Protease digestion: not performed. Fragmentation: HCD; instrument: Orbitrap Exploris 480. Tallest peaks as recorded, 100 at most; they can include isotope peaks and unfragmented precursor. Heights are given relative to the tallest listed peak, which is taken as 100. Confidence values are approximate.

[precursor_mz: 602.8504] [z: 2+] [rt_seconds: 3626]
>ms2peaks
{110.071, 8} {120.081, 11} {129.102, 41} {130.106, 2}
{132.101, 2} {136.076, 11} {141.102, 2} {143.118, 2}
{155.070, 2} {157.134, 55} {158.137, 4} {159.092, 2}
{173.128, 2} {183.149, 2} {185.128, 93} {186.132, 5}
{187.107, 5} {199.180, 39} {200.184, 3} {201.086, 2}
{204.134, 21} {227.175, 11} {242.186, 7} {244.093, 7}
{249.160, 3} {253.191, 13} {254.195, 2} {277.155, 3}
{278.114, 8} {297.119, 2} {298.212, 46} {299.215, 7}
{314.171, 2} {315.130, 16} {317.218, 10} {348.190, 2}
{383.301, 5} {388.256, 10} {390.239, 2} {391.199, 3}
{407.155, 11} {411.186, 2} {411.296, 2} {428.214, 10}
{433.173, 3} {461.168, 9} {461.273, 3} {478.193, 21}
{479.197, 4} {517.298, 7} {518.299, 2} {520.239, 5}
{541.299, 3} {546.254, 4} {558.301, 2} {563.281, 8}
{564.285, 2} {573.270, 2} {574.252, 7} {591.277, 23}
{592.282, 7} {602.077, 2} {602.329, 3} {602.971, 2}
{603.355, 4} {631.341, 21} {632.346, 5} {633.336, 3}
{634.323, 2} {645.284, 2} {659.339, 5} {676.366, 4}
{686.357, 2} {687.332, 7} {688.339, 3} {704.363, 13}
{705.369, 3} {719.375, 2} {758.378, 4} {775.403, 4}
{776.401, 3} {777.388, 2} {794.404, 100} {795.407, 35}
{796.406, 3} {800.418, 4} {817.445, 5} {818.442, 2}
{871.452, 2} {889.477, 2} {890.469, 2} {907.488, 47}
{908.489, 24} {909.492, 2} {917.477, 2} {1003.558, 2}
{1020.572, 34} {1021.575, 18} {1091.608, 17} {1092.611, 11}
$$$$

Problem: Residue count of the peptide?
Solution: Its length is 11 residues.

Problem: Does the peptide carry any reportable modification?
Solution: No, there is none to report.

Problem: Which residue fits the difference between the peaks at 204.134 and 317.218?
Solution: The difference is 113.084, which corresponds to leucine or isoleucine (L/I), residue mass 113.084.

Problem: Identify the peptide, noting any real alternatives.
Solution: LALIYNEALKG - very strong

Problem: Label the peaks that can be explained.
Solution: 136.076 immonium Y | 157.134 a2 | 158.137 a2 isotope | 185.128 b2 | 186.132 b2 isotope | 187.107 y2-NH3 | 199.180 internal LI-CO | 200.184 internal LI-CO isotope | 201.086 internal EA | 204.134 y2 | 227.175 internal LI | 242.186 internal LK | 244.093 internal NE | 249.160 internal IY-CO | 277.155 internal IY | 278.114 internal YN | 297.119 internal NEA-H2O | 298.212 b3 | 299.215 b3 isotope | 314.171 internal EAL | 315.130 internal NEA | 317.218 y3 | 383.301 a4 | 388.256 y4 | 390.239 internal LIY | 391.199 internal IYN | 407.155 internal YNE | 411.296 b4 | 428.214 internal NEAL | 461.273 internal ALIY | 478.193 internal YNEA | 479.197 internal YNEA isotope | 517.298 y5 | 518.299 y5 isotope | 520.239 internal IYNE | 631.341 y6 | 632.346 y6 isotope | 794.404 y7 | 795.407 y7 isotope | 796.406 y7 2nd isotope | 800.418 b7-NH3 | 817.445 b7 | 818.442 b7 isotope | 871.452 b8-NH3 | 889.477 y8-H2O | 890.469 y8-NH3 | 907.488 y8 | 908.489 y8 isotope | 909.492 y8 2nd isotope | 1020.572 y9 | 1021.575 y9 isotope | 1091.608 y10 | 1092.611 y10 isotope

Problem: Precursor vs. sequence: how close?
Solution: The theoretical m/z is 602.8504, which gives an error of -0.1 ppm.

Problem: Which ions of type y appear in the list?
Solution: y2, y3, y4, y5, y6, y7, y8, y9 and y10.